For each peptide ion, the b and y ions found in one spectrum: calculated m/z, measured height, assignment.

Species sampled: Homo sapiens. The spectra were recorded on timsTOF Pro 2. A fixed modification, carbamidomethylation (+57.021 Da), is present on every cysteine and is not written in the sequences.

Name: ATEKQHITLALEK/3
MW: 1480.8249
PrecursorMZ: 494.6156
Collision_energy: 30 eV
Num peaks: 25
276.155 226 y2+
287.184 275 y5++
348.177 457 b6++
389.239 186 y3+
430.230 226 b4+
455.243 519 b8++
460.277 999 y4+
462.779 360 y8++
511.785 484 b9++
526.809 333 y9++
547.304 581 b10++
558.288 213 b5+
573.361 222 y5+
590.856 284 y10++
668.367 266 b12++
674.408 528 y6+
695.347 409 b6+
705.901 298 y12++
787.492 675 y7+
909.479 151 b8+
924.551 280 y8+
1022.563 231 b9+
1052.610 298 y9+
1093.600 209 b10+
1180.705 226 y10+

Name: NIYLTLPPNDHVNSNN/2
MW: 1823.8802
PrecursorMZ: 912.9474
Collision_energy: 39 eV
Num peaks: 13
228.134 356 b2+
391.198 561 b3+
504.282 178 b4+
605.329 472 b5+
684.306 342 y6+
718.413 602 b6+
815.466 424 b7+
913.376 226 y8+
1010.429 240 y9+
1107.481 999 y10+
1220.565 417 y11+
1321.613 363 y12+
1434.697 493 y13+

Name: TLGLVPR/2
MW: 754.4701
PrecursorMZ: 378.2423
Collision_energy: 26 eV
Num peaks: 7
272.160 57 b3+
272.172 141 y2+
371.240 98 y3+
484.313 31 b5+
484.324 39 y4+
541.346 999 y5+
654.430 53 y6+